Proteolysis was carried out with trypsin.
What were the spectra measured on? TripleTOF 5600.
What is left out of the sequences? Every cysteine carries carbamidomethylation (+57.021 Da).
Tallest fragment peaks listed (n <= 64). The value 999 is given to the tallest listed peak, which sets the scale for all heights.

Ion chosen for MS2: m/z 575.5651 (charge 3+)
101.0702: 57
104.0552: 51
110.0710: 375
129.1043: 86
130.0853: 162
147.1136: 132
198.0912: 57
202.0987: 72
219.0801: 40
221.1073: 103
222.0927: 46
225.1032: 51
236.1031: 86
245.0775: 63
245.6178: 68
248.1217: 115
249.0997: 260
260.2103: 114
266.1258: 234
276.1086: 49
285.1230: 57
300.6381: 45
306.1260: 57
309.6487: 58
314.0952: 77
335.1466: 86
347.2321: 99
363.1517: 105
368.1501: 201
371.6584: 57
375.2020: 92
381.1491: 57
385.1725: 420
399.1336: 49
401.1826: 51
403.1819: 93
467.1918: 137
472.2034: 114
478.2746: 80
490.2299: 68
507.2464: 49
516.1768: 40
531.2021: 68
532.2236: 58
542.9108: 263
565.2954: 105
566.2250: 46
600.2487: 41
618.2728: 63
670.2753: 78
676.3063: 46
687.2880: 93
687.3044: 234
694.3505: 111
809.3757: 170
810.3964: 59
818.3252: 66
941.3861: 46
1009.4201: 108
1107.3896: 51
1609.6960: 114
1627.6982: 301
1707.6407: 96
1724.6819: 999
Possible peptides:
  HQHSQS(+79.97)MDESMSIK (prob. 55%)
  HQHS(+79.97)QSMDESMSIK (prob. 40%)
Too few site-determining ions to place the modification firmly.
Observed mass: 1723.673 Da
Fragment assignments (best match): 147.1136 is y1 | 347.2321 is y3 | 478.2746 is y4 | 565.2954 is y5 | 694.3505 is y6 | 809.3757 is y7 | 1107.3896 is y9 | 266.1258 is b2 | 403.1819 is b3 | 202.0987 is b3²⁺ | 618.2728 is b5 | 309.6487 is b5²⁺ | 516.1768 is b8²⁺ | 129.1043 is y1-H2O | 130.0853 is y1-NH3 | 1009.4201 is y9-H3PO4 | 249.0997 is b2-NH3 | 385.1725 is b3-H2O | 472.2034 is b4-H2O | 300.6381 is b5-H2O²⁺ | 687.2880 is b6-H3PO4 | 818.3252 is b7-H3PO4 | 467.1918 is b8-H3PO4²⁺ | 542.9108 is prec-H3PO4³⁺ | 1724.6819 is prec | 219.0801 is int(SM) | 245.0775 is int(DE) | 101.0702 is imm. Q | 104.0552 is imm. M | 110.0710 is imm. H